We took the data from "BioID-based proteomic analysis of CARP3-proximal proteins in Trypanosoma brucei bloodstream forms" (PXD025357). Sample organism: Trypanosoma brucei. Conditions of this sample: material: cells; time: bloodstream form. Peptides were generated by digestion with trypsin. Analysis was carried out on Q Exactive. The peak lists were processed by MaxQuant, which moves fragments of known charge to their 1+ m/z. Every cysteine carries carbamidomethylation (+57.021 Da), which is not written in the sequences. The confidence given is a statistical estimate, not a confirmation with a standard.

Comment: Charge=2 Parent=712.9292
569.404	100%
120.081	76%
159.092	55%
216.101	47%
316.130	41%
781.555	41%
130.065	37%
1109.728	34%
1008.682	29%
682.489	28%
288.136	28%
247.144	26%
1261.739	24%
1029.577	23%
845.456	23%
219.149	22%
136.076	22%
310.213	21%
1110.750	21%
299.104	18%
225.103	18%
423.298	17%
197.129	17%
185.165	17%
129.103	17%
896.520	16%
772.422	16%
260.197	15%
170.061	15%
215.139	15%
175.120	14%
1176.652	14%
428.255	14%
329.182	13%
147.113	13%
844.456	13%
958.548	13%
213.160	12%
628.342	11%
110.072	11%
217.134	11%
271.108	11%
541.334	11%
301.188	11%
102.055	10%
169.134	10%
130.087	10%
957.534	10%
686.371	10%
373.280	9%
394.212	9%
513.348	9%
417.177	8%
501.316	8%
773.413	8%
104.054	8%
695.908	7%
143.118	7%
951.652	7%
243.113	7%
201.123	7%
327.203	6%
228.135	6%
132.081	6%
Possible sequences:
- WETGGIVIPVILK	99%
Theoretical neutral mass: 1423.8439 Da
Matched intensity: 41%
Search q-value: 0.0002
Protein's organism: Trypanosoma brucei
Observed mass: 1423.844 Da
Residues the ladder does not order: W1-E2, G4-I6, P9-V10
Fragment ions: 147.113 (y1) | 260.197 (y2) | 373.280 (y3) | 569.404 (y5) | 682.489 (y6) | 781.555 (y7) | 1008.682 (y10) | 1109.728 (y11) | 316.130 (b2) | 417.177 (b3) | 129.103 (y1-H2O) | 130.087 (y1-NH3) | 288.136 (a2) | 228.135 (int GGI) | 310.213 (int VIP) | 327.203 (int GGIV) | 329.182 (int TGGI) | 423.298 (int IVIP) | 102.055 (immonium E) | 159.092 (immonium W)